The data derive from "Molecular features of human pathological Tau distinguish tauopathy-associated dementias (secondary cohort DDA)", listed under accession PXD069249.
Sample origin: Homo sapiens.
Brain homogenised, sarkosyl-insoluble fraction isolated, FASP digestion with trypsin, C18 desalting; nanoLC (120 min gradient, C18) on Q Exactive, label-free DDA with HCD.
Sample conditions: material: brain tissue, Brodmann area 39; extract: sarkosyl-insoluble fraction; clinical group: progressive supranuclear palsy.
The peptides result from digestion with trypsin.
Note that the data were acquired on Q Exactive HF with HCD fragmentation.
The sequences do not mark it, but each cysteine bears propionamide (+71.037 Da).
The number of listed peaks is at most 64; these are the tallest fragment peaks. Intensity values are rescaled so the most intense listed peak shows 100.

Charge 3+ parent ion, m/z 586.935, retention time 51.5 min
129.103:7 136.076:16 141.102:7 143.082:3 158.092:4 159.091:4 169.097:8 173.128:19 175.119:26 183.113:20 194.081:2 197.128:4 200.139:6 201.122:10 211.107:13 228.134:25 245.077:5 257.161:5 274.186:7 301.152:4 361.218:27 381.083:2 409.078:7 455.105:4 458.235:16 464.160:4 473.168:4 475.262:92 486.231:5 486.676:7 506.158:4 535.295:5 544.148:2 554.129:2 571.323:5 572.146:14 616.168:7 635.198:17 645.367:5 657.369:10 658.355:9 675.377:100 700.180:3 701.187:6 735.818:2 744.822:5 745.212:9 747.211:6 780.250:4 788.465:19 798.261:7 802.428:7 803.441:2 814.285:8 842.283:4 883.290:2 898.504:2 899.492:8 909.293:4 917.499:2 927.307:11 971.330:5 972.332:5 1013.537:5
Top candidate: LNPATEYEISLNSVR plus an iron(III) ion in place of three protons (+52.911 Da), site not determined
Conf.: strong
Next best: none
Ions assigned:
129.103 7 ?
136.076 16 imm Y
141.102 7 int(PA-CO)
143.082 3 ?
158.092 4 y1-NH3
159.091 4 ?
169.097 8 int(PA)
173.128 19 int(IS-CO)
175.119 26 y1
183.113 20 int(IS-H2O)
194.081 2 ?
197.128 4 ?
200.139 6 a2
201.122 10 int(IS)
211.107 13 b2-NH3
228.134 25 b2
245.077 5 ?
257.161 5 y2-NH3
274.186 7 y2
301.152 4 int(NSV)
361.218 27 y3
381.083 2 ?
409.078 7 ?
455.105 4 ?
458.235 16 y4-NH3
464.160 4 ?
473.168 4 ?
475.262 92 y4
486.231 5 ?
486.676 7 ?
506.158 4 ?
535.295 5 ?
544.148 2 ?
554.129 2 ?
571.323 5 y5-NH3
572.146 14 ?
616.168 7 ?
635.198 17 ?
645.367 5 ?
657.369 10 y6-H2O
658.355 9 y6-NH3
675.377 100 y6
700.180 3 ?
701.187 6 ?
735.818 2 ?
744.822 5 ?
745.212 9 ?
747.211 6 ?
780.250 4 ?
788.465 19 y7
798.261 7 ?
802.428 7 ?
803.441 2 ?
814.285 8 ?
842.283 4 b7
883.290 2 ?
898.504 2 ?
899.492 8 y8-H2O
909.293 4 ?
917.499 2 y8
927.307 11 ?
971.330 5 b8
972.332 5 b8 iso1
1013.537 5 ?